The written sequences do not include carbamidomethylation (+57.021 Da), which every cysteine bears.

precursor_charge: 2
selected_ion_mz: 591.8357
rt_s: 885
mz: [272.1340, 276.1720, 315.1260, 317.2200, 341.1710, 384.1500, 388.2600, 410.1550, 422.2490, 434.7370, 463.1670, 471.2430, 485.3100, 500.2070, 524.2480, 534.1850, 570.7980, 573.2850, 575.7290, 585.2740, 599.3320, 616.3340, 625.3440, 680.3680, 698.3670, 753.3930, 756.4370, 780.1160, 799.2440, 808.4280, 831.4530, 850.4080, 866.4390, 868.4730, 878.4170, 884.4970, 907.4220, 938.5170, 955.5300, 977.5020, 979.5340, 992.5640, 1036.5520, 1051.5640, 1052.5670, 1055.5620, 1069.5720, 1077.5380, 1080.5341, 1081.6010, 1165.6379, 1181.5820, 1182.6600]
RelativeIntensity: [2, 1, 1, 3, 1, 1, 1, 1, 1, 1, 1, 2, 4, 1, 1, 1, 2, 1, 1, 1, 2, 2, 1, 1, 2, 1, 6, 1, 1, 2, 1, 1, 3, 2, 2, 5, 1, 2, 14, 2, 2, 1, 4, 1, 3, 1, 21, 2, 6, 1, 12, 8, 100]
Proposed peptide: INAQDRPAIGK
Conf.: 0.99
Mods: none; Calculated mass: 1181.6517 Da; Mass error: +4.4 ppm; Bonds covered: 9 of 10; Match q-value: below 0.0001; Protein: Uncharacterized protein (SAMN05444388_11279, A0A1M5TXK9); Residues: 106-116; Protein's organism: Flavobacterium johnsoniae; Stretches of unproven order: D5-R6
Peak annotations: y3 317.22; b6-NH3++ 341.17; y4 388.26; y5 485.31; b5-H2O 524.25; b6 698.37; y7 756.44; b8 866.44; y8 884.50; y9-NH3 938.52; y9 955.53; b9 979.53; b10 1036.55; y10-H2O 1051.56; y10-NH3 1052.57; y10 1069.57; prec 1182.66

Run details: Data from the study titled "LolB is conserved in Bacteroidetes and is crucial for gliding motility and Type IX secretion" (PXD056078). Organism of origin: Flavobacterium johnsoniae. Protease used: trypsin. Spectra were acquired on timsTOF Pro.